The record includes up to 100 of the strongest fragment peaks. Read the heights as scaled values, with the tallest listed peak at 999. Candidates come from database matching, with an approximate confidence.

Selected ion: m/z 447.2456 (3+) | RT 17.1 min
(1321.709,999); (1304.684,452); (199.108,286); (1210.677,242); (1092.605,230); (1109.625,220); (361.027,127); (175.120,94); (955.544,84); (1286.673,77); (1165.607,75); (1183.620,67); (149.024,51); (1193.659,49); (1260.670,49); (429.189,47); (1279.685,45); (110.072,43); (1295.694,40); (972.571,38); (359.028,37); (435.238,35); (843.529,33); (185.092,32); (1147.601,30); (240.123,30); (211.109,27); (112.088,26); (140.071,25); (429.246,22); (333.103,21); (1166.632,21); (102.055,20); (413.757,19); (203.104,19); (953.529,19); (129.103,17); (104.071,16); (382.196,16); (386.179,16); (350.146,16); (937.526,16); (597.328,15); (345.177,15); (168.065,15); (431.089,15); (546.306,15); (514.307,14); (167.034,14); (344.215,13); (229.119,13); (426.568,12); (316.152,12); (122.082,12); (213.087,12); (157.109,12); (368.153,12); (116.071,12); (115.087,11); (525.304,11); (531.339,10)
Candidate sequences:
1) ETHERGVSIRR: 99%
Modified residues: none | Elemental formula: C54H94N22O18 | Theoretical neutral mass: 1338.7116 Da | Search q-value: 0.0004 | Protein's organism: Homo sapiens | Precursor neutral mass: 1338.715 Da | Order taken from the database: G6-V7, S8-R10
What each peak is:
102.055 a1
110.072 imm. H
112.088 imm. R-NH3
157.109 y1-H2O
175.120 y1
203.104 a2
213.087 b2-H2O
344.215 y6^2+
350.146 b3-H2O
368.153 b3
413.757 y7-NH3^2+
514.307 y4-NH3
531.339 y4
546.306 y9-H2O^2+
597.328 y10-NH3^2+
843.529 y7
955.544 y8-NH3
972.571 y8
1092.605 y9-NH3
1109.625 y9
1147.601 b10-H2O
1165.607 b10
1193.659 y10-NH3
1210.677 y10

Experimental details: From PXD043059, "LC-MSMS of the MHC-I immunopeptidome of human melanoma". The origin of the sample is Homo sapiens. Experimental condition: extract: MHC class I immunoprecipitated peptides. Was there a digestion step? No, the peptides were measured without protease treatment. Instrument: orbitrap.